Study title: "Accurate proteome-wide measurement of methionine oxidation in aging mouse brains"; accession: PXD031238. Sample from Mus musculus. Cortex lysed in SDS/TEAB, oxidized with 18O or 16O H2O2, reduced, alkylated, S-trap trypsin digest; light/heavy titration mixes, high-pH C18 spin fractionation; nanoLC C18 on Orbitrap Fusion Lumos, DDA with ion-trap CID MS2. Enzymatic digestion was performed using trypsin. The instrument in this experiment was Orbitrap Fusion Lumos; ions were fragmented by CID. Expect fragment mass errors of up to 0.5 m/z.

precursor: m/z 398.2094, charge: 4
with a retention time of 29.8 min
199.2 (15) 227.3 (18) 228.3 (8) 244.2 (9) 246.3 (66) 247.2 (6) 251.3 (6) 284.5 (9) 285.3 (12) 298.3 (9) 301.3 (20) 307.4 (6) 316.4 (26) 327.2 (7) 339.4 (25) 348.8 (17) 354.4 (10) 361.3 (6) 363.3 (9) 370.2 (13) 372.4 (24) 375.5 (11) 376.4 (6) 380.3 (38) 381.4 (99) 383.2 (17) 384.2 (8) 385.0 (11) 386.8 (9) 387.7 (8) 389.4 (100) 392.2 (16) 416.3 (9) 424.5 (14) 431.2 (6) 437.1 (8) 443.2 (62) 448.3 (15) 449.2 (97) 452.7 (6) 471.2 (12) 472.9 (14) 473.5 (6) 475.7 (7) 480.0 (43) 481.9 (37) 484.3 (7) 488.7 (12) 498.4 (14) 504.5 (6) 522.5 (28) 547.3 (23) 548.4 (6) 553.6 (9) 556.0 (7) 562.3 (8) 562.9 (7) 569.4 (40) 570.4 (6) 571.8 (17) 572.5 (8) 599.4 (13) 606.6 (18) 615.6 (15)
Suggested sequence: FSTDKDHLVVSDVK (99%)
Chemical formula: C70H112N18O24; Monoisotopic mass: 1588.8097 Da; Share of listed intensity explained: 31%; Bond coverage: 7 of 13; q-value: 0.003; Protein: Neuronal cell adhesion molecule (Nrcam, Q810U4); Position in protein: 588-601; Protein's organism: Mus musculus; Neutral mass: 1588.808 Da; Order not shown by the fragments: S2-H7, V13-K14
Matched peaks: [(246.3, "y2"), (361.3, "y3"), (380.3, "y7²⁺"), (416.3, "b7²⁺"), (431.2, "y4-NH3"), (448.3, "y4"), (449.2, "y8²⁺ or b12³⁺"), (472.9, "b8²⁺"), (481.9, "y13³⁺"), (522.5, "b9²⁺"), (547.3, "y5"), (548.4, "y5 M+1"), (571.8, "b10²⁺"), (615.6, "b11²⁺")]